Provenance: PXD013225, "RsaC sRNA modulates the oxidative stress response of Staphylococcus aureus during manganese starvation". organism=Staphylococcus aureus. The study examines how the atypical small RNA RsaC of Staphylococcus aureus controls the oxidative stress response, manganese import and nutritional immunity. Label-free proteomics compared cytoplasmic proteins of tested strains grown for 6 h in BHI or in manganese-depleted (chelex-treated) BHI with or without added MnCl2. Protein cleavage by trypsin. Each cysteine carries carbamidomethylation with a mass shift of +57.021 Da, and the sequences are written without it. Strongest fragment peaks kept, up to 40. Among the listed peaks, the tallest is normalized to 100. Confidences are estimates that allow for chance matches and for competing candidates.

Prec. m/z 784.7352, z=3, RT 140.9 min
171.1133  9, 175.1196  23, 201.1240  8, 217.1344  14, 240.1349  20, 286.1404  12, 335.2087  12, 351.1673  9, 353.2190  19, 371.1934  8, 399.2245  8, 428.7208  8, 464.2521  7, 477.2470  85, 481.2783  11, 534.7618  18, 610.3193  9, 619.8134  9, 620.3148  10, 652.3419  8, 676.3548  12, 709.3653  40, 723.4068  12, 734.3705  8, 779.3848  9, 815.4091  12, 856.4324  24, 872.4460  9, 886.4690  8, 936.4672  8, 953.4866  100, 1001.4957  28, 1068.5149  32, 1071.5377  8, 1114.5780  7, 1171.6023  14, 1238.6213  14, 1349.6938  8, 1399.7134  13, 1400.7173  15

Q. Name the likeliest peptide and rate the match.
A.
- (pyro)-QKLQELYDLGIDPFGSKFDR, very strong

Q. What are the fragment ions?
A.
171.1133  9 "internal LG", 175.1196  23 "y1", 201.1240  8 "unassigned", 217.1344  14 "unassigned", 240.1349  20 "b2", 286.1404  12 "internal DLG", 335.2087  12 "b3-H2O", 351.1673  9 "unassigned", 353.2190  19 "b3", 371.1934  8 "internal LQE", 399.2245  8 "internal DLGI", 428.7208  8 "y7²⁺", 464.2521  7 "b4-NH3", 477.2470  85 "y8²⁺", 481.2783  11 "b4", 534.7618  18 "y9²⁺", 610.3193  9 "b5", 619.8134  9 "y11²⁺", 620.3148  10 "y11²⁺ isotope", 652.3419  8 "y5", 676.3548  12 "y12²⁺", 709.3653  40 "y6", 723.4068  12 "b6", 734.3705  8 "unassigned", 779.3848  9 "unassigned", 815.4091  12 "y14²⁺", 856.4324  24 "y7", 872.4460  9 "unassigned", 886.4690  8 "b7", 936.4672  8 "y16²⁺", 953.4866  100 "y8", 1001.4957  28 "b8", 1068.5149  32 "y9", 1071.5377  8 "unassigned", 1114.5780  7 "b9", 1171.6023  14 "b10", 1238.6213  14 "y11", 1349.6938  8 "unassigned", 1399.7134  13 "b12", 1400.7173  15 "b12 isotope"

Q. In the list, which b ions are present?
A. b2, b3, b4, b5, b6, b7, b8, b9, b10 and b12.